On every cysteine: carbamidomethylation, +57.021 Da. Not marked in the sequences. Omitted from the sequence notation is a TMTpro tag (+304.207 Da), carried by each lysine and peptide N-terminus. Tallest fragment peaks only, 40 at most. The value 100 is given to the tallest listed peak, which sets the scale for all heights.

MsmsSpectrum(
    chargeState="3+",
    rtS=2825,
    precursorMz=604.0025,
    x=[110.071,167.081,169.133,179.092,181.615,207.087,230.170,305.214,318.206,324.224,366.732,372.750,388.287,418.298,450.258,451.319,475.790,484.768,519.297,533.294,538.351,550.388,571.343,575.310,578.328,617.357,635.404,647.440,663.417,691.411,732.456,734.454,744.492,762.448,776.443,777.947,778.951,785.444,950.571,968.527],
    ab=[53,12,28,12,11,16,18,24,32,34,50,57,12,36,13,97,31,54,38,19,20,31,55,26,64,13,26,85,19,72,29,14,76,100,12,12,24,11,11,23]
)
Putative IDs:
  LCLAHS[Phospho]PPVK (firm, 99%)
Chemical formula: C66[13C]14H135N16[15N]4O22PS
Calculated monoisotopic mass: 1808.9869 Da
Explained intensity: 71%
Cleavages seen: 9 of 9
Taxon: Homo sapiens
Observed mass: 1808.986 Da
Order taken from the database: none
Peak labels:
y1 +K	451.319
y2 +V	550.388
y3 +P	647.440
y3 2+	324.224
y4 +P	744.492
y4 2+	372.750
b1 +L	418.298
b2 +C	578.328
b3 +L	691.411
b4 +A	762.448
b5 2+ +H	450.258
y6-H3PO4	950.571
y6-H3PO4 2+	475.790
b6-H3PO4	968.527
b6-H3PO4 2+	484.768
b7-H3PO4 2+	533.294
a3	663.417
a4	734.454
parent-H3PO4 3+	571.343
Imm-H	110.071
intact tag	305.214

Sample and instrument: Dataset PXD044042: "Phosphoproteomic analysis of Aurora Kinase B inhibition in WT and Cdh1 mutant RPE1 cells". Species: Homo sapiens. The study asks how inhibition of Aurora kinase B with barasertib changes protein phosphorylation in wild-type and Cdh1 mutant RPE1 cells. Conditions were multiplexed with TMT16 labelling, and phosphopeptides were enriched and analysed; both runs hold the pooled labelled mix. Experimental condition: strain: RPE1; material: cells; tmt mix: wild type and Cdh1 mutant, barasertib and untreated. The peptides come from proteins digested with trypsin. Fragment spectra were generated by HCD and measured on Orbitrap Eclipse.